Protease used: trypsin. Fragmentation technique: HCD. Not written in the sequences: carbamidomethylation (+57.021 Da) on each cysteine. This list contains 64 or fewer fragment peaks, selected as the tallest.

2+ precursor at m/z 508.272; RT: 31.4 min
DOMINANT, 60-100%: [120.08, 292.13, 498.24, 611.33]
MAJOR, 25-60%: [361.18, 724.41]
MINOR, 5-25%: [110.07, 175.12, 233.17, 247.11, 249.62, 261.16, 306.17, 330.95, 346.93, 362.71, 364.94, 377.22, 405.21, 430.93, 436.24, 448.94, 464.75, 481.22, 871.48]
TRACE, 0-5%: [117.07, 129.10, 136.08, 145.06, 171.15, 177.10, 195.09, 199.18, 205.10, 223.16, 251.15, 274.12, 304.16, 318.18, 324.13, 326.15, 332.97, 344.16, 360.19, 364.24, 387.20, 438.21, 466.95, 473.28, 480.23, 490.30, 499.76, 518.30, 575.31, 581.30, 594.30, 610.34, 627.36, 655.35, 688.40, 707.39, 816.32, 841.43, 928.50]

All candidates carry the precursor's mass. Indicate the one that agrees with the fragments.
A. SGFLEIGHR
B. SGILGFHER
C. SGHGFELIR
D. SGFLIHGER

SGFLIHGER, listed as D. Per candidate, the matched b and y ions number 13 for A, 9 for B, 7 for C and 19 for D.

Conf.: confident
Fragment ions: 110.07 = imm H, 117.07 = a2, 120.08 = imm F, 145.06 = b2, 175.12 = y1, 177.10 = internal GF-CO, 195.09 = internal HG, 205.10 = internal GF, 223.16 = internal IH-CO, 233.17 = internal FL-CO, 249.62 = y4(2+), 251.15 = internal IH, 261.16 = internal FL, 274.12 = b3-H2O, 292.13 = b3, 304.16 = y2, 306.17 = y5(2+), 318.18 = internal GFL, 324.13 = internal HGE, 344.16 = y3-NH3, 361.18 = y3, 362.71 = y6(2+), 364.24 = internal LIH, 377.22 = a4, 387.20 = b4-H2O, 405.21 = b4, 436.24 = y7(2+), 464.75 = y8(2+), 480.23 = y4-H2O, 481.22 = y4-NH3, 490.30 = a5, 498.24 = y4, 518.30 = b5, 594.30 = y5-NH3, 611.33 = y5, 627.36 = a6, 655.35 = b6, 707.39 = y6-NH3, 724.41 = y6, 841.43 = b8, 871.48 = y7, 928.50 = y8